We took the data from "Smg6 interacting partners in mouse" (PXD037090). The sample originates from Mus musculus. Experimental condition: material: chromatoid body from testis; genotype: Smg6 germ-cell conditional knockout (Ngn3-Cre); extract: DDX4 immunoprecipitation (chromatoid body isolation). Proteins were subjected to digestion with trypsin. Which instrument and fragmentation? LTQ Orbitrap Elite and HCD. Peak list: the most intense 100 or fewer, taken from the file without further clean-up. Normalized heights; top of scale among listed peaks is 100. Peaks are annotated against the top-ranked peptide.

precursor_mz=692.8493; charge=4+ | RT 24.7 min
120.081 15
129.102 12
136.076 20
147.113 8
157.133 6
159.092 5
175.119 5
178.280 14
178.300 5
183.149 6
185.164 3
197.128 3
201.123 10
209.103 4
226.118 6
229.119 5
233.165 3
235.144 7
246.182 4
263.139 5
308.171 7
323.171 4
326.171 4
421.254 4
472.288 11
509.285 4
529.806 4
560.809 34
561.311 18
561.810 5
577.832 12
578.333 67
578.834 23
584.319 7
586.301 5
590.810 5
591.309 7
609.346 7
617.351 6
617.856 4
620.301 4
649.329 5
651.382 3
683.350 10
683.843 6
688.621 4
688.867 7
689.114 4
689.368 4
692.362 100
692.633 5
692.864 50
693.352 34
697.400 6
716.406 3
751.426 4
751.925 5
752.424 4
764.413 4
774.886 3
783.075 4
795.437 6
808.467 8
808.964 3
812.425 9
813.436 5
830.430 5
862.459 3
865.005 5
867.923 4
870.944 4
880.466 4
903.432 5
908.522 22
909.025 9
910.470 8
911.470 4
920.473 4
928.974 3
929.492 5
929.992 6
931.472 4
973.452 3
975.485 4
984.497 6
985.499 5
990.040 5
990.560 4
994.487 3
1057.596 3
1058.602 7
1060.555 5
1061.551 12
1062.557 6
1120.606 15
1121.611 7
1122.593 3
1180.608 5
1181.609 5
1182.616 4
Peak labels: 175.12: y1, 472.29: y4, 609.35: y5, 795.44: y7, 910.47: y8, 1120.61: y10, 560.81: y10^2+, 617.35: y11^2+, 209.10: b2, 308.17: b3, 421.25: b4, 584.32: b5, 697.40: b6, 812.43: b7, 975.49: b8, 326.17: int. PID, 649.33: int. PIDSVH, 136.08: Imm-Y, 561.31: y10^2+ isotope, 561.81: y10^2+ 2nd isotope, 617.86: y11^2+ isotope, 813.44: b7 isotope, 911.47: y8 isotope, 1121.61: y10 isotope
Suggested sequence: AHVLYIDYGNEEMIPIDSVHPLSR
Conf.: firm
Lower-ranked matches: none in contention
Theoretical neutral mass: 2767.3640 Da
Error: +1.5 ppm
Bond coverage: 14 of 23
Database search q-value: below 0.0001
From protein: Tudor domain-containing protein 1 (Tdrd1, Q99MV1)
Protein's organism: Mus musculus
Observed mass: 2767.368 Da
Residues the ladder does not order: A1-H2, G9-M13, P15-I16, S18-V19, P21-S23